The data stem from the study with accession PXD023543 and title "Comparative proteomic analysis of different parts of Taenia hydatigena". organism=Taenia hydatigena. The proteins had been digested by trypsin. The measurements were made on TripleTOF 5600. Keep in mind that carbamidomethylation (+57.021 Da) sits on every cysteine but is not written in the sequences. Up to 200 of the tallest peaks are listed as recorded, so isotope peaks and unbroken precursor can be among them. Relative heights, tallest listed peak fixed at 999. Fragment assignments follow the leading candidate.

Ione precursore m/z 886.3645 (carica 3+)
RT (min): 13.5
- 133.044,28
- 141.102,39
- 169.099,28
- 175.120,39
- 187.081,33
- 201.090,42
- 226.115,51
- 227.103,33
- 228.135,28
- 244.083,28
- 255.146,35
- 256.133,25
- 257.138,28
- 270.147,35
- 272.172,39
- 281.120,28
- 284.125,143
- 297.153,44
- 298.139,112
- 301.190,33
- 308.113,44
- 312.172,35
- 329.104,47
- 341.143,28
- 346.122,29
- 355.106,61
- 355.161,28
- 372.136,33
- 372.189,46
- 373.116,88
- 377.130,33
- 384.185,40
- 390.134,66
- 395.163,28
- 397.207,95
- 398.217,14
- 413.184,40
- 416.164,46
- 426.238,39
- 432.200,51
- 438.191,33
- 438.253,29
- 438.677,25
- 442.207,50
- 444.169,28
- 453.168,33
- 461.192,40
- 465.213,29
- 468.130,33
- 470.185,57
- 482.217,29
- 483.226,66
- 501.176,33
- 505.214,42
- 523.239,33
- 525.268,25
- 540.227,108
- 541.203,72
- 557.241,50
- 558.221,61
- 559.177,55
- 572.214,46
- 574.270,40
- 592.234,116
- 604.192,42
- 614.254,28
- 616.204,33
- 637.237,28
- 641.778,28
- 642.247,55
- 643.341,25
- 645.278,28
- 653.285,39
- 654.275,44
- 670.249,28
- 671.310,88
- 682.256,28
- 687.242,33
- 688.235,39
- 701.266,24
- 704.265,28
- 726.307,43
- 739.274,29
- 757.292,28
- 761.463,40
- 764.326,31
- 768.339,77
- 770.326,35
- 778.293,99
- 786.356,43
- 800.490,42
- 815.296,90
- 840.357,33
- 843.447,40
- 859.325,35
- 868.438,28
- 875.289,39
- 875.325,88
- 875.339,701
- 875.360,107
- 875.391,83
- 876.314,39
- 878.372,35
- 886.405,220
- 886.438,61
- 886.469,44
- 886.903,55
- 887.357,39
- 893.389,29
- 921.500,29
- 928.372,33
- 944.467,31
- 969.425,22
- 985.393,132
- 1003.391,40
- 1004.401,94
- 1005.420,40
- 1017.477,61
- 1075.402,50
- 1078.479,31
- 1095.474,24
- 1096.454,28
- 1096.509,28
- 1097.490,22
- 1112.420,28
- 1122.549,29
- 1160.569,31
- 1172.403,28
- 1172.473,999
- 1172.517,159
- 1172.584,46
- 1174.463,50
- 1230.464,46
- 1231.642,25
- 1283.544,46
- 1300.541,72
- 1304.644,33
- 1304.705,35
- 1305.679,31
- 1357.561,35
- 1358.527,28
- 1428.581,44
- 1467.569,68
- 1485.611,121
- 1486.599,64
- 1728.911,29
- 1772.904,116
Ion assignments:
| m/z | ion |
|---|---|
| 133.044 | Imm-C(cam) |
| 175.120 | y1 |
| 255.146 | y2-NH3 |
| 272.172 | y2 |
| 284.125 | int(GPE) |
| 297.153 | int(AQP) |
| 298.139 | int(PAE) |
| 341.143 | int(GPEG) |
| 355.161 | int(PEGA) |
| 372.136 | b3-H2O |
| 373.116 | b3-NH3 |
| 397.207 | int(PALD) |
| 432.200 | y3 |
| 540.227 | b5-H2O |
| 541.203 | b5-NH3 |
| 557.241 | int(PALDC) |
| 592.234 | y4 |
| 641.778 | y11-H2O²⁺ |
| 671.310 | b6 |
| 768.339 | b7-H2O |
| 770.326 | y14-H2O²⁺ |
| 778.293 | y6 |
| 786.356 | b7 |
| 875.360 | y7 |
| 928.372 | b8-H2O |
| 985.393 | b9-H2O |
| 1003.391 | b9 |
| 1004.401 | y8 |
| 1172.473 | y10 |
| 1300.541 | y11 |
| 1357.561 | b13 |
| 1428.581 | y13 |
| 1485.611 | b14 |
Match: QTCPALDCGPEGAQPAEPGECCPR
Probability: 99%
Mods: only the fixed ones | Molecular formula: C105H165N33O40S4 | Precursor mass error: -2.2 ppm | Intensity explained: 37% | Order not shown by the fragments: Q1-L6, C8-G9, P10-E11, G12-A13, P15-A16, G19-E20